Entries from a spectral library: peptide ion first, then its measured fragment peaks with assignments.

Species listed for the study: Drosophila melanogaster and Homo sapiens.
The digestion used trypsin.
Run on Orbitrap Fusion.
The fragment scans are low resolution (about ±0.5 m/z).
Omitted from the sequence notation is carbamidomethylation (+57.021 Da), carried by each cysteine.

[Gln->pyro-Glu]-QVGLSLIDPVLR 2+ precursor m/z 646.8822
120.06 7
129.07 7
143.07 10
159.06 25
171.02 5
173.13 5
175.06 11 y1
183.09 9 a2
187.01 5
199.17 5
201.09 12
211.11 7 b2
229.07 5
240.09 10 a3
241.23 5
242.12 4
243.03 7
258.12 6
259.05 8
280.06 7
298.03 11
317.12 4
353.09 29 a4
372.18 5
381.11 15 b4
382.10 4 b4 iso1
386.06 5
403.15 6
414.28 4
432.11 6
444.12 5
445.12 5
450.11 25 b5-H2O
451.25 6
467.21 8 y4-NH3
468.20 23 b5
469.19 7 b5 iso1
484.25 100 y4
485.19 20 y4 iso1
513.97 5
531.84 4
535.18 5
559.29 5
563.17 5 b6-H2O
574.06 5
581.14 5
588.94 5
599.24 27 y5
600.25 11 y5 iso1
618.02 6
637.62 5
706.16 4
712.36 53 y6
713.39 8 y6 iso1
715.26 8
716.18 7
811.44 4
825.47 25 y7
826.43 8 y7 iso1
827.39 9
829.28 6
912.41 48 y8
913.32 21 y8 iso1
1029.53 5
ID confidence: firm, 99%

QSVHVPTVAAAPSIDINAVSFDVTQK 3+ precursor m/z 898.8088
120.05 20 F immonium
129.03 20 y1-H2O
136.05 17
147.10 19 y1
175.10 14
185.07 25
258.15 14
280.15 15
376.13 47 y3
410.50 14
413.13 100 y7²⁺
414.12 29
424.68 40 b8²⁺
451.39 46
452.14 22
460.27 92 b9²⁺
475.21 26 y4
486.28 13
487.20 21
495.88 42 b10²⁺
498.19 15
523.31 14
526.21 17
531.31 22 b11²⁺
533.15 17 b5-H2O
534.17 25 b5-NH3
551.24 67 b5
552.25 26 b5 iso1
590.18 25 y5
605.39 15
614.38 17 b13-H2O²⁺
640.22 15
727.02 25
737.39 34 y6 or b15²⁺
817.55 32 y15²⁺
818.36 17
824.27 74 y7
825.24 32 y7 iso1
830.26 14
848.40 20 b8
850.74 15
877.76 18
878.76 14
886.79 19
893.71 16
919.41 25 b9
920.31 16 b9 iso1
923.36 52 y8
924.34 26 y8 iso1
973.32 14
974.61 14
990.36 33 b10
994.47 27 y9
995.35 18 y9 iso1
1029.03 28
1043.48 14 b11-H2O
1044.42 18
1045.44 15
1061.43 82 b11
1062.44 46 b11 iso1
1063.50 16
1108.47 46 y10
1109.41 29 y10 iso1
1110.44 17
ID confidence: firm, 99%

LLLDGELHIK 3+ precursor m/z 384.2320
110.19 5
120.09 17
129.06 17 y1-H2O
130.07 20 y1-NH3
136.11 7
147.10 25 y1
155.03 5
156.02 5
157.08 6
159.05 5
173.05 4
175.11 14
183.07 19
185.11 6
187.12 7
199.12 100 a2
200.13 12
201.10 20
218.13 4
223.09 18
227.19 18 b2
229.09 14
229.78 7
251.11 32
260.13 17 y2
262.16 5
269.95 4
271.18 4
286.05 6
288.15 4
302.04 8
321.20 4 b6²⁺
331.16 4
348.84 6 y6²⁺
364.15 6
397.16 29 y3
398.21 8 y3 iso1
406.25 5 y7²⁺
409.07 7
415.11 5
437.14 24 b8-H2O²⁺ or b4-H2O
498.25 5
506.15 5
507.07 5
510.32 20 y4
511.20 5 y4 iso1
522.26 5
524.14 20
534.19 4
550.14 12
552.09 30
553.06 9
637.15 12
638.08 5
639.37 5 y5
647.18 4
665.24 22
666.14 11
696.31 31 y6
697.28 10 y6 iso1
793.31 6
811.32 46 y7
812.29 19 y7 iso1
924.30 4
ID confidence: firm, 99%

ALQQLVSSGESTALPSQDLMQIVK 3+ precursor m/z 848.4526
147.48 12 y1
157.47 13 b3²⁺ or a2
185.51 14 b2
242.52 9
246.55 9 y2
257.48 10
313.53 18 b3
341.55 6 y3-H2O
353.47 6
359.58 6 y3
361.42 14
370.50 6
424.56 7
426.51 6
428.44 14
441.46 15 b4
452.45 6
469.47 7 y4-H2O
487.63 12 y4
491.66 6
513.40 14
523.40 9
526.56 8 a5
531.44 7 y9²⁺
536.29 7
537.47 8 b5-NH3
541.47 10
554.49 31 b5
555.49 10 b5 iso1
571.43 5
579.94 50 y10²⁺
580.57 43
583.57 8
584.37 9
592.58 9 b12-H2O²⁺
602.37 10
618.52 11 y5
620.37 6
627.82 7
628.60 5
636.54 20 b6-NH3 or y11²⁺
653.47 44 b6
654.44 18 b6 iso1
672.35 6 y12²⁺
731.49 9 y6
733.38 6
740.48 6 b7
800.37 13
832.43 7
913.44 13
914.42 8
919.42 7
971.22 10
974.50 7 y8
1012.49 8
1013.47 12 b10
1014.45 5 b10 iso1
1061.52 15 y9
1062.52 9 y9 iso1
1158.59 100 y10
1159.48 71 y10 iso1
1160.47 21
1271.60 6
1272.55 6
ID confidence: firm, 99%

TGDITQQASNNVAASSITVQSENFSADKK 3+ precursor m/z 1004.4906
201.07 12
204.12 11
230.06 18
257.17 12
274.11 100 b3
275.15 27 y2
358.12 11
359.17 28
375.10 23
387.08 25 b4
425.13 13
452.08 16
460.12 14 a5
470.06 16
488.15 24 b5
503.09 12
526.93 11
548.12 16
580.09 12
598.17 24 b6-H2O
615.14 15
616.09 30 b6
617.24 12 b6 iso1
650.52 11
686.36 11 b14²⁺
696.21 14
726.26 15 b7-H2O
727.24 12
742.10 12
744.20 12 b7
754.41 12
805.83 15
809.20 12 y7
815.30 25 b8
821.37 14
854.47 34
861.35 11
862.34 13
870.14 13
887.24 11
891.76 19
904.53 11
946.59 11
955.38 17
956.59 13
962.21 12
986.45 20
995.68 14
998.56 14
999.32 29 b10-NH3
1000.41 12 b10-NH3 iso1
1007.28 12
1025.40 33 y9
1055.64 17 y20²⁺
1056.29 11
1099.12 52 y21²⁺
1100.21 29
1125.87 17
1134.66 71 y22²⁺
1135.55 27
1153.38 22 y10
1154.42 15 y10 iso1
1181.83 12
1190.06 24
ID confidence: firm, 99%